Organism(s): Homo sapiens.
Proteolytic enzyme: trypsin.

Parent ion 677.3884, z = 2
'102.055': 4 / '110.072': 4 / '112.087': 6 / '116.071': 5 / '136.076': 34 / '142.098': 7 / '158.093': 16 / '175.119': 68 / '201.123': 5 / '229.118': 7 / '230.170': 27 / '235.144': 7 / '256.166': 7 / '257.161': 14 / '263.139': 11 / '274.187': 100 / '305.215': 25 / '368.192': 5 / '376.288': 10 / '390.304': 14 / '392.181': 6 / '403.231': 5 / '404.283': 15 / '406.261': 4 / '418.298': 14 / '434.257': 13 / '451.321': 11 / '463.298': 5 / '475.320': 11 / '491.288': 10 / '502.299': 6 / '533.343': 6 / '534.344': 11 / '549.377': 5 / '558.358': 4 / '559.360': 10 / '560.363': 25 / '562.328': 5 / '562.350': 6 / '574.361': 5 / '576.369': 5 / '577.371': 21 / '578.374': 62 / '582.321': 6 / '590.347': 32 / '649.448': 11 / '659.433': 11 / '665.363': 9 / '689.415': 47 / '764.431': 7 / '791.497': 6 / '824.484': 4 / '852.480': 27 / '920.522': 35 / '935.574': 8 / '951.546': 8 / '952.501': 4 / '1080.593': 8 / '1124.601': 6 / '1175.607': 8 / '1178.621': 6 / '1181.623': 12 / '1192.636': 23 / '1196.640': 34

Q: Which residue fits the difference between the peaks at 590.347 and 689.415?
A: Gap of 99.068 observed, consistent with residue mass 99.068 for valine (V).

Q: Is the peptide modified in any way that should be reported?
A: Yes, a TMTpro tag on the N-terminus.

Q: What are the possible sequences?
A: [+304.2071]-EGVVYVEVR
Reliability: very high, 99%
Other candidates: n/a

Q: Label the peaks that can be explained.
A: imm E (102.055) | imm R-NH3 (112.087) | imm Y (136.076) | y1-NH3 (158.093) | y1 (175.119) | internal-VE-CO (201.123) | internal-VE (229.118) | internal-VY-CO (235.144) | internal-GVV (256.166) | y2-NH3 (257.161) | internal-VY (263.139) | y2 (274.187) | tag ion (305.215) | internal-YVE (392.181) | y3 (403.231) | a1 (406.261) | b1 (434.257) | y4 (502.299) | a3 (562.350) | b3 (590.347) | y5 (665.363) | b4 (689.415) | y6 (764.431) | a5 (824.484) | b5 (852.480) | y8 (920.522) | b6 (951.546) | b7 (1080.593)

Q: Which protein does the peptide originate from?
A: Adenosine deaminase (ADA, P00813), residues 93 to 101.

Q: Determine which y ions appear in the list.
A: y1, y2, y3, y4, y5, y6 and y8.

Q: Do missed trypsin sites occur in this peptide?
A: None.

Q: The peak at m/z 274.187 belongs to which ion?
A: The peak at m/z 274.187 is the ion y2, which here means the last 2 residues (VR), charge 1+.